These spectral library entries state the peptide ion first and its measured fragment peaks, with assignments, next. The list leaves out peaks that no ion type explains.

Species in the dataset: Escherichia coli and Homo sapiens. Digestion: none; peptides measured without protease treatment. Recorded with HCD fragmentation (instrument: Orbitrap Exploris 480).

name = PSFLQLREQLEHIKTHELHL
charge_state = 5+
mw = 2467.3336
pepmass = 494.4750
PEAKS
207.113 (int. 1000) (internal-SF-CO)
713.067 (int. 729) (y17+++)
110.071 (int. 661) (immonium H)
675.374 (int. 512) (y16+++)
120.081 (int. 465) (immonium F)
669.362 (int. 446) (b6-NH3)
132.102 (int. 387) (y1)
269.161 (int. 281) (y2)
157.097 (int. 277) (a2)
235.108 (int. 270) (internal-SF)
564.320 (int. 222) (y9++)
185.092 (int. 189) (b2)
877.488 (int. 184) (y7)
550.800 (int. 169) (b9++ isotope)
632.686 (int. 166) (y15+++)
550.298 (int. 156) (b9++)
749.397 (int. 131) (y6)
648.347 (int. 106) (y5)
491.272 (int. 101) (precursor-NH3^5 isotope)
251.150 (int. 101) (y2-H2O)
859.477 (int. 89) (y7-H2O)
491.073 (int. 88) (precursor-NH3^5)
734.067 (int. 87) (b18+++)
382.245 (int. 81) (y3)
511.284 (int. 81) (y4)
481.241 (int. 76) (internal-THEL)
Match probability: 99%

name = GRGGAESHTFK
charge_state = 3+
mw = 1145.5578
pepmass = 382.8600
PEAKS
110.071 (int. 1000) (immonium H)
129.102 (int. 948) (y1-H2O)
528.252 (int. 782) (b6)
399.211 (int. 651) (b5)
418.193 (int. 543) (b9-H2O++)
615.285 (int. 529) (b7)
427.200 (int. 428) (b9++)
147.113 (int. 410) (y1)
395.231 (int. 402) (y3)
130.086 (int. 372) (y1-NH3)
500.256 (int. 366) (a6)
376.857 (int. 341) (precursor-H2O+++)
376.675 (int. 315) (b8++)
310.164 (int. 285) (y5++)
377.182 (int. 270) (precursor-NH3+++)
266.647 (int. 246) (y4++)
619.322 (int. 241) (y5)
239.115 (int. 199) (internal-HT)
597.269 (int. 198) (b7-H2O)
532.291 (int. 179) (y4)
587.287 (int. 177) (a7)
294.181 (int. 177) (y2)
225.099 (int. 173) (internal-SH)
120.081 (int. 171) (immonium F)
500.732 (int. 170) (b10++)
328.174 (int. 168) (b4)
197.104 (int. 156) (b2-NH3)
326.145 (int. 117) (internal-SHT)
301.157 (int. 107) (y5-H2O++)
367.670 (int. 90) (b8-H2O++)
514.281 (int. 83) (y4-H2O)
491.730 (int. 74) (b10-H2O++)
386.181 (int. 65) (internal-HTF)
752.345 (int. 65) (b8)
308.137 (int. 62) (internal-SHT-H2O)
214.130 (int. 61) (b2)
601.307 (int. 57) (y5-H2O)
257.643 (int. 56) (y4-H2O++)
Match probability: 99%

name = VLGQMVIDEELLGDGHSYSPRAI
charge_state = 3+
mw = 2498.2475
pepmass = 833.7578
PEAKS
185.165 (int. 1000) (a2)
1159.550 (int. 892) (y11)
936.460 (int. 535) (y17++)
213.160 (int. 495) (b2)
987.501 (int. 479) (y9)
1272.635 (int. 425) (y12)
186.087 (int. 361) (internal-GQ)
793.421 (int. 338) (y7)
985.994 (int. 316) (y18++)
879.922 (int. 304) (y16++)
317.128 (int. 272) (internal-GQM)
456.294 (int. 261) (y4)
543.326 (int. 250) (y5)
1051.515 (int. 244) (y19++)
299.172 (int. 218) (internal-LGQ)
136.076 (int. 199) (immonium Y)
1385.724 (int. 190) (y13)
487.201 (int. 188) (internal-IDEE)
1144.061 (int. 187) (y21++)
529.281 (int. 178) (b5)
706.389 (int. 174) (y6)
1102.533 (int. 158) (y10)
930.478 (int. 157) (y8)
398.240 (int. 156) (b4)
110.071 (int. 154) (immonium H)
416.196 (int. 150) (internal-GQMV)
374.120 (int. 145) (internal-DEE)
1758.833 (int. 140) (y16)
822.409 (int. 135) (y15++)
203.122 (int. 112) (internal-MV-CO)
512.249 (int. 107) (b5-NH3)
231.118 (int. 106) (internal-MV)
636.819 (int. 103) (y12++)
217.081 (int. 95) (internal-DE-CO)
693.363 (int. 90) (y13++)
1514.771 (int. 89) (y14)
580.276 (int. 88) (y11++)
270.181 (int. 87) (b3)
927.464 (int. 82) (y17-H2O++)
430.210 (int. 80) (internal-LGQM)
245.077 (int. 74) (internal-DE)
Match probability: 99%

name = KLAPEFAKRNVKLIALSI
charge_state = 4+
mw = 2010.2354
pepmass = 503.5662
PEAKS
219.134 (int. 1000) (y2)
132.102 (int. 977) (y1)
120.081 (int. 326) (immonium F)
201.123 (int. 229) (y2-H2O)
560.681 (int. 197) (b15+++)
748.463 (int. 177) (b13++)
805.001 (int. 171) (b14++)
840.519 (int. 164) (b15++)
313.224 (int. 153) (b3)
627.876 (int. 130) (b11++)
692.421 (int. 116) (b12++ isotope)
225.160 (int. 115) (b2-NH3)
499.310 (int. 111) (b13+++)
536.998 (int. 104) (b14+++)
691.922 (int. 97) (b12++)
296.196 (int. 94) (b3-NH3)
242.186 (int. 85) (b2)
739.953 (int. 83) (b13-NH3++)
Match probability: 99%

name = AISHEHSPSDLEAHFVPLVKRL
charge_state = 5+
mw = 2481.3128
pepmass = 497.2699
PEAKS
157.134 (int. 1000) (a2)
725.505 (int. 982) (y6)
110.071 (int. 492) (immonium H)
120.081 (int. 454) (immonium F)
363.256 (int. 273) (y6++)
515.371 (int. 243) (y4)
416.299 (int. 201) (y3)
132.102 (int. 188) (y1)
185.129 (int. 180) (b2)
824.579 (int. 163) (y7)
574.334 (int. 161) (y15+++)
812.469 (int. 147) (y14++)
971.642 (int. 144) (y8)
225.098 (int. 124) (internal-SH)
201.124 (int. 124) (internal-IS)
768.950 (int. 115) (y13++)
554.851 (int. 107) (y9++)
628.454 (int. 104) (y5)
338.165 (int. 92) (b6++)
491.201 (int. 91) (internal-SHEH)
861.000 (int. 89) (y15++)
654.896 (int. 86) (y11++)
675.314 (int. 82) (b6)
354.140 (int. 79) (internal-SHE)
381.677 (int. 77) (b7++)
711.436 (int. 75) (y12++)
370.241 (int. 75) (y9+++)
393.917 (int. 70) (y10+++)
Match probability: 99%